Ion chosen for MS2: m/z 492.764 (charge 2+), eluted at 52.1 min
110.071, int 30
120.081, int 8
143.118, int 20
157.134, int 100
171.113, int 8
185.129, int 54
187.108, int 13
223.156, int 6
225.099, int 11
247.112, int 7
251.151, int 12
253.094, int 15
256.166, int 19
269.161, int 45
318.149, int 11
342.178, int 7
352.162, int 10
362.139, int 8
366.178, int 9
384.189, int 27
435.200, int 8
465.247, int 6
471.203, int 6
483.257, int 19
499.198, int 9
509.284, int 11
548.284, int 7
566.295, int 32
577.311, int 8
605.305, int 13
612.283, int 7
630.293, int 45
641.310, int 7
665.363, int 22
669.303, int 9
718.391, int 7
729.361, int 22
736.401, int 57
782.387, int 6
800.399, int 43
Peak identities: y2 at 269.161 | y3 at 384.189 | y4 at 483.257 | y5 at 630.293 | y6 at 729.361 | y7 at 800.399 | b2 at 185.129 | b3 at 256.166 | y2-18 at 251.151 | y3-18 at 366.178 | y4-18 at 465.247 | y5-64 at 566.295 | y5-18 at 612.283 | y6-64 at 665.363 | y7-64 at 736.401 | y7-18 at 782.387 | a2 at 157.134 | AV-28 internal at 143.118 | AV internal at 171.113 | DH-28 internal at 225.099 | VM[Oxidation] internal at 247.112 | DH internal at 253.094 | AVM[Oxidation] internal at 318.149 | VDH internal at 352.162 | M[Oxidation]VD internal at 362.139 | M[Oxidation]VDH internal at 499.198 | immonium H at 110.071
Peptide call: ALAVM[Oxidation]VDHL
Est. probability: 99%
Formula: C43H73N11O13S; Monoisotopic mass: 983.5110 Da; Explained intensity: 86%; Bonds covered: 6 of 8; Organism: Homo sapiens; Observed mass: 983.513 Da

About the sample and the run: The biological source of the sample is Homo sapiens. No enzymatic digestion preceded the measurement of these peptides. The instrument was Orbitrap Fusion.